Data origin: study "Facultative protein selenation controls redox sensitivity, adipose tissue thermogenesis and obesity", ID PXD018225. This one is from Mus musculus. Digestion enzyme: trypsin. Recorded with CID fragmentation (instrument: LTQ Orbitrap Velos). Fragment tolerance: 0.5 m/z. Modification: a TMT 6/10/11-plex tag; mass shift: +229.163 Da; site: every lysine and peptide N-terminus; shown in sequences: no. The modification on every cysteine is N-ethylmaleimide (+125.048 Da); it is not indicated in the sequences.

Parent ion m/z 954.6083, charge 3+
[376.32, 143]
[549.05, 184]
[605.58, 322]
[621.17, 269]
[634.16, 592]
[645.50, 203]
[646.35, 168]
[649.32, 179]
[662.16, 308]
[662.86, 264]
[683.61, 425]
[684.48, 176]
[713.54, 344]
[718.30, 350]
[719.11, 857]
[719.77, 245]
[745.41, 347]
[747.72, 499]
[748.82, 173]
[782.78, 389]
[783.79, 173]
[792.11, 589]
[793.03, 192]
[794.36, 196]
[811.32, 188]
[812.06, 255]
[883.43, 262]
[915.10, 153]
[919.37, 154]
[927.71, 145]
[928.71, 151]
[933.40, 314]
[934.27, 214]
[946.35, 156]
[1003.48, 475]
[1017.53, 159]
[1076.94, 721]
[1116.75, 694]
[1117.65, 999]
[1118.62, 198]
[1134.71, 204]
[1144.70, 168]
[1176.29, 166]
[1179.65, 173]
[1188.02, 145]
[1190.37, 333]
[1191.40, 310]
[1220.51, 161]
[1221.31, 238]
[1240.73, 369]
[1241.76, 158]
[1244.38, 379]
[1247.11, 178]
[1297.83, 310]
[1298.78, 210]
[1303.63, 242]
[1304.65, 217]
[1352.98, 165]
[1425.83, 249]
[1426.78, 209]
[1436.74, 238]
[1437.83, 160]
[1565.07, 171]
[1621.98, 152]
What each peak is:
376.32: y1+
645.50: y4+
1240.73: y9+
1297.83: y10+
649.32: y10++
1425.83: y12+
713.54: y12++
549.05: b6++
605.58: b7++
634.16: b8++
683.61: b9++
719.11: b10++
747.72: b11++
1565.07: b12+
1621.98: b13+
792.11: b20+++
621.17: y9++ or y17-H2O+++
782.78: y5+ or b12++
883.43: y6+ or y16++
1241.76: y9+ isotope
1298.78: y10+ isotope
1426.78: y12+ isotope
Peptide: LKPSVIIGVAGAGPLFTHGVIK - confident, 99%
Error: +5.4 ppm | Bonds covered: 11 of 21 | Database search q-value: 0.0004 | Protein: NAD-dependent malic enzyme, mitochondrial (Me2, Q99KE1) | Species: Mus musculus | Observed mass: 2860.803 Da | Order taken from the database: L1-I6, P14-H18, G19-V20